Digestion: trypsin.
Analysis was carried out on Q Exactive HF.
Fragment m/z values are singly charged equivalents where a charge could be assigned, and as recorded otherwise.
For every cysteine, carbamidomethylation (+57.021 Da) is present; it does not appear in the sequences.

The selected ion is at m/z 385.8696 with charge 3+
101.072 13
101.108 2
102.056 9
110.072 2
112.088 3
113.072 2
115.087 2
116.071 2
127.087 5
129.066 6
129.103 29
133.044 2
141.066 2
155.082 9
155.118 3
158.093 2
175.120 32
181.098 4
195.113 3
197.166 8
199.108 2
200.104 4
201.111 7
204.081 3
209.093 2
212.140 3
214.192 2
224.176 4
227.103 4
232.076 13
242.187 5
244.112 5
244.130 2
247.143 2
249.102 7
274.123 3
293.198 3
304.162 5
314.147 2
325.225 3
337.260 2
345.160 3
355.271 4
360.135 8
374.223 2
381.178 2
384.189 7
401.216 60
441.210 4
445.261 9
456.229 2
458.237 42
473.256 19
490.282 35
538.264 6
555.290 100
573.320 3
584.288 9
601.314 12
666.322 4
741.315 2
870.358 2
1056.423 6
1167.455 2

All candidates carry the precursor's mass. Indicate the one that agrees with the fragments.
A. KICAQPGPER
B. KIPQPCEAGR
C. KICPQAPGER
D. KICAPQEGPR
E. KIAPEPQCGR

Answer: A
Count the b and y ions that match: 9 for A, 3 for B, 5 for C, 4 for D and 2 for E.

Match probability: 0.99
Peaks accounted for:
  101.072 immonium Q
  101.108 a1
  102.056 immonium E
  112.088 immonium R-NH3
  127.087 internal PG-CO
  133.044 immonium C(cam)
  155.082 internal PG
  158.093 y1-NH3
  175.120 y1
  199.108 internal PE-CO
  200.104 internal AQ
  201.111 y3²⁺
  204.081 internal CA-CO
  209.093 internal PE-H2O
  214.192 a2
  224.176 b2-H2O
  227.103 internal PE
  232.076 internal CA
  242.187 b2
  274.123 internal IC
  304.162 y2
  345.160 internal ICA
  360.135 internal CAQ
  374.223 a3
  381.178 internal PGPE
  384.189 y3-NH3
  401.216 y3
  441.210 y4-NH3
  445.261 a4
  456.229 b4-NH3
  458.237 y4
  473.256 b4
  538.264 y5-NH3
  555.290 y5
  573.320 a5
  584.288 b5-NH3
  601.314 b5
  666.322 y6-NH3